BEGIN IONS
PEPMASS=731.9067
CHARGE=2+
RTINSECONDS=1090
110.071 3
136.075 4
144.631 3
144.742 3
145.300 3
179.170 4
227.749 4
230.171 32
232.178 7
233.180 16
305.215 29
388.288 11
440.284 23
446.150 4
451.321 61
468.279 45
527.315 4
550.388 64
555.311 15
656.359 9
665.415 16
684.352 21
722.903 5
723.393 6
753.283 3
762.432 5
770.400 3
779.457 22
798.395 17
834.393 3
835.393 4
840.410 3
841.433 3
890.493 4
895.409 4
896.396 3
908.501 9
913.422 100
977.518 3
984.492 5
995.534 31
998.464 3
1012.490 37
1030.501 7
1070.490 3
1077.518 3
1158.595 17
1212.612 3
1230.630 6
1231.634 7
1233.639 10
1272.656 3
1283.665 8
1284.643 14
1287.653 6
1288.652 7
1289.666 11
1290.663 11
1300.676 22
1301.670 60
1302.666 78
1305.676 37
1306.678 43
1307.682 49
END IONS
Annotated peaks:
- 136.075: imm. Y
- 305.215: cleaved tag
- 440.284: a1
- 446.150: internal SEND
- 451.321: y1
- 468.279: b1
- 527.315: a2
- 550.388: y2
- 555.311: b2
- 656.359: a3
- 665.415: y3
- 684.352: b3
- 722.903: prec-18^2
- 723.393: prec-17^2
- 762.432: y4-17
- 770.400: a4
- 779.457: y4
- 798.395: b4
- 890.493: y5-18
- 895.409: b5-18
- 896.396: b5-17
- 908.501: y5
- 913.422: b5
- 977.518: y6-18
- 984.492: a6
- 995.534: y6
- 1012.490: b6
Rank 1: (tmtpro)-YSENDVK(tmtpro)
Match probability: 0.99
Molecular formula: C52[13C]14H105N11[15N]4O21; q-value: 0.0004; Taxon: Homo sapiens; Precursor neutral mass: 1461.799 Da; Residues whose order the peaks leave open: none

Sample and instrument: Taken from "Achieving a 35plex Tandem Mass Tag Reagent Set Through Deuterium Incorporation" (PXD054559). Taxonomy: Homo sapiens. Conditions of this sample: material: cells. Proteolytic enzyme: trypsin. Fragmentation was done with HCD.